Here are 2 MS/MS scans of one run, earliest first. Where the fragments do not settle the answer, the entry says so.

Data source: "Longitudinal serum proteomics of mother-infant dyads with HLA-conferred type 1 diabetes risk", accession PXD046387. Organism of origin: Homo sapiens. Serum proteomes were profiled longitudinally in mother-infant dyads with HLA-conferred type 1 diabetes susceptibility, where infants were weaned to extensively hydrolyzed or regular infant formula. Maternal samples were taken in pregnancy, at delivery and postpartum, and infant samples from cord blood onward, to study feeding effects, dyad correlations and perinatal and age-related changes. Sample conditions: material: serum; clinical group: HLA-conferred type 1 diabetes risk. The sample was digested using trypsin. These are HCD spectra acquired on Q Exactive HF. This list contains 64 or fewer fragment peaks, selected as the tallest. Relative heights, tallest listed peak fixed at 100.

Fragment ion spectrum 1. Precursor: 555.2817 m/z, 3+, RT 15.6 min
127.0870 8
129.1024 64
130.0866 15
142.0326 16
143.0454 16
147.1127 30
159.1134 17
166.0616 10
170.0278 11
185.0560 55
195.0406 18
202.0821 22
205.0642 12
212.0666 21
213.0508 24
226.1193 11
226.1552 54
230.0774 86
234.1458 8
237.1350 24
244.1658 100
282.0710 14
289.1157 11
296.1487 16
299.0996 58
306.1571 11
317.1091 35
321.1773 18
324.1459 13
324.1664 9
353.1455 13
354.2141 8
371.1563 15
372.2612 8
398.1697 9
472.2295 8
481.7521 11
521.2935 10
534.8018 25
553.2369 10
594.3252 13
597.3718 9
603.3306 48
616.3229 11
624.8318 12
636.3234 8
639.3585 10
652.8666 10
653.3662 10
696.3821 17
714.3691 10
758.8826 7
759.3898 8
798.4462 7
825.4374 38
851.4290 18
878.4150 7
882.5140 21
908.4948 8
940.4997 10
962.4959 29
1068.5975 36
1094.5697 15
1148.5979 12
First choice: unassigned
Observed mass: 1662.823 Da

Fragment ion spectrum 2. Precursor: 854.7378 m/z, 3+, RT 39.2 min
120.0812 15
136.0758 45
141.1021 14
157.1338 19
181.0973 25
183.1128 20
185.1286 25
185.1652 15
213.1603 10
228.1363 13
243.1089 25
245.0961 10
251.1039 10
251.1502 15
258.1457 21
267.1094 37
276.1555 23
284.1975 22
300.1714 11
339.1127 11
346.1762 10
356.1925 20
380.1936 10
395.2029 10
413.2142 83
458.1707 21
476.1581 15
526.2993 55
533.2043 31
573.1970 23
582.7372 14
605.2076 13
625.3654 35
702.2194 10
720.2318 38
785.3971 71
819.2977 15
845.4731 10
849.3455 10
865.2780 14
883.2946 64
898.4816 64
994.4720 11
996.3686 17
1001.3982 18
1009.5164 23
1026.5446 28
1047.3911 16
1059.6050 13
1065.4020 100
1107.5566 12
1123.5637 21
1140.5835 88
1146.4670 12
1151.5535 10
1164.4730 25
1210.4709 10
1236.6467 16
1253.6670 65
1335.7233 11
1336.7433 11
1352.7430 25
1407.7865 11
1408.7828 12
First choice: M[+15.9949]PC[+57.0215]AEDYLS[+27.9949]VVLNQLC[+57.0215]VLHEK, probability 80% or none of these, probability 20%
Observed mass: 2561.192 Da
Annotation: y9 = 1140.5835 | y3 = 413.2142 | y6 = 785.3971 | y10 = 1253.6670 | y7 = 898.4816 | b7 = 883.2946 | y4 = 526.2993 | immonium Y = 136.0758 | b6 = 720.2318 | int. HE = 267.1094 | y5 = 625.3654 | y8 = 1026.5446 | b2-CH4SO = 181.0973 | int. NQ = 243.1089 | y11 = 1352.7430 | int. PC[+57.0215]AED = 573.1970 | y2 = 276.1555 | y8-NH3 = 1009.5164 | y9-NH3 = 1123.5637 | y2-H2O = 258.1457 | int. PC[+57.0215]AE = 458.1707 | int. LNQ = 356.1925 | b8 = 996.3686 | y10-NH3 = 1236.6467 | b4 = 476.1581 | int. LH = 251.1502 | int. VL-CO = 185.1652 | b7-CH4SO = 819.2977 | b7-H2O = 865.2780 | int. LN = 228.1363 | b5 = 605.2076 | y11-NH3 = 1335.7233 | int. VL = 213.1603 | y3-H2O = 395.2029 | b10 = 1210.4709 | b6-H2O = 702.2194 | int. LHE = 380.1936 | b2 = 245.0961